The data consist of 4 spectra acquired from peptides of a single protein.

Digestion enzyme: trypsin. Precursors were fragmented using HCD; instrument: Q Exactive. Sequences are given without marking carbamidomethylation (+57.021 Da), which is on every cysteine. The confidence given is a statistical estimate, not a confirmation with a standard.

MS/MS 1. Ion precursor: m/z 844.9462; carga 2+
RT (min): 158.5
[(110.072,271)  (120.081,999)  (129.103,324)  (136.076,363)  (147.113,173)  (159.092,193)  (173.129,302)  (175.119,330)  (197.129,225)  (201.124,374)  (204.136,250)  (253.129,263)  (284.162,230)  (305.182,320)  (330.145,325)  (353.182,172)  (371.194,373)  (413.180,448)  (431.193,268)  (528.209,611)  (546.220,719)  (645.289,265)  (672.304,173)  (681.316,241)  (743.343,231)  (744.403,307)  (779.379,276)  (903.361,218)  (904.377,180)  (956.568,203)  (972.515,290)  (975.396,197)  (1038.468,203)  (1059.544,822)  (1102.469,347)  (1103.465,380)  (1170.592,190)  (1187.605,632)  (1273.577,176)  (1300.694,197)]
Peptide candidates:
* SLSTLQSEVQEALQR | 99%
Peak labels:
a2+: 173.129
y1+: 175.119
b2+: 201.124
b4-H2O+: 371.194
y6+: 744.403
y8+: 972.515
y9+: 1059.544
y10+: 1187.605
y11+: 1300.694

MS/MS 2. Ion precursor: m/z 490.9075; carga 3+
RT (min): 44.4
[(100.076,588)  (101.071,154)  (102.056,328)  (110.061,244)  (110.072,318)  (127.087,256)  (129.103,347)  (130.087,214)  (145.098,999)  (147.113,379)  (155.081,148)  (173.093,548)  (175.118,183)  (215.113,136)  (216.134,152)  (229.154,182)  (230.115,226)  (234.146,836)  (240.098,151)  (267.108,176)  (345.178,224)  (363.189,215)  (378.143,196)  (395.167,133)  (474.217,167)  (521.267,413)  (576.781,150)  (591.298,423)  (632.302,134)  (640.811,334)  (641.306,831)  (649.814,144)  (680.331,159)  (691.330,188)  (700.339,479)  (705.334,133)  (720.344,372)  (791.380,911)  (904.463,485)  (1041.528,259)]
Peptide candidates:
* ATQEHLAEVEESK | 99%
Peak labels:
immonium Q: 101.071
immonium E: 102.056
immonium H: 110.072
y1-H2O+: 129.103
y1-NH3+: 130.087
a2+: 145.098
y1+: 147.113
b2-H2O+: 155.081
b2+: 173.093
y2-H2O+: 216.134
int TQ: 230.115
y2+: 234.146
int EH: 267.108
y3-H2O+: 345.178
y3+: 363.189
int QEH: 395.167
y4-H2O+: 474.217
y9++: 521.267
y10-H2O++: 576.781
y5+: 591.298
y11-H2O++: 640.811
y11-NH3++: 641.306
y11++: 649.814
b6+: 680.331
y12-H2O++: 691.330
y12++: 700.339
y6+: 720.344
y7+: 791.380
y8+: 904.463
y9+: 1041.528

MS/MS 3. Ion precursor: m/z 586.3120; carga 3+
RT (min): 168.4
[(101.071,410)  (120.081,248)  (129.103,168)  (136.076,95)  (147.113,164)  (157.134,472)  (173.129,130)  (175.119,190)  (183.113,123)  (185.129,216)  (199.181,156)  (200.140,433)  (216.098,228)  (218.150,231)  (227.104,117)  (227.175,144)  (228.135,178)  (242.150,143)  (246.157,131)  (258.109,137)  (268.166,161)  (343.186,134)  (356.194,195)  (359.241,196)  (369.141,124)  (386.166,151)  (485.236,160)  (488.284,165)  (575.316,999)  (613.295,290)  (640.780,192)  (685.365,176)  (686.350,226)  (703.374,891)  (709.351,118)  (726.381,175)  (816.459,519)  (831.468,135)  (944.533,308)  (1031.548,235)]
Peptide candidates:
* NLQEQISQLQSELAR | 99%
Peak labels:
immonium Q: 101.071
int LA-CO: 157.134
y1+: 175.119
int LA: 185.129
a2+: 200.140
int SQ: 216.098
b2+: 228.135
int LQ: 242.150
y2+: 246.157
int QE: 258.109
y6-H2O++: 343.186
b3+: 356.194
y3+: 359.241
int QEQ: 386.166
b4+: 485.236
y4+: 488.284
y5+: 575.316
b5+: 613.295
y6-H2O+: 685.365
y6-NH3+: 686.350
y6+: 703.374
b6-NH3+: 709.351
b6+: 726.381
y7+: 816.459
y9+: 1031.548

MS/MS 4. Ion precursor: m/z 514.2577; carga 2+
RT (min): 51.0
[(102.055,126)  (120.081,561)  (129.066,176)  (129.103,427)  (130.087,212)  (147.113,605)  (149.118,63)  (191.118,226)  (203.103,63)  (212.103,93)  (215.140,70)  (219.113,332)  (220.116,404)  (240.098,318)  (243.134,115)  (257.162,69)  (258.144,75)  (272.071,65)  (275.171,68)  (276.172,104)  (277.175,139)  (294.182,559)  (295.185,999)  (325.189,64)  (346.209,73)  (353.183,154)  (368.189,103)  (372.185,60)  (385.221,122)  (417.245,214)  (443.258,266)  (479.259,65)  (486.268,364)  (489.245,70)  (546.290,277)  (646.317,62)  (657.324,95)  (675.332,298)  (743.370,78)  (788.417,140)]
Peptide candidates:
* (pyro)-QQLEEAAQK | 99%
Peak labels:
immonium E: 102.055
y1-H2O+: 129.103
y1-NH3+: 130.087
y1+: 147.113
a2+: 212.103
b2+: 240.098
y2-H2O+: 257.162
y2-NH3+: 258.144
y2+: 275.171
a3+: 325.189
y3+: 346.209
b3+: 353.183
y4+: 417.245
y5+: 546.290
y6-H2O+: 657.324
y6+: 675.332
y7+: 788.417

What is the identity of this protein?
Nucleoprotein TPR (TPR, A0A8V0ZIK0, Gallus gallus).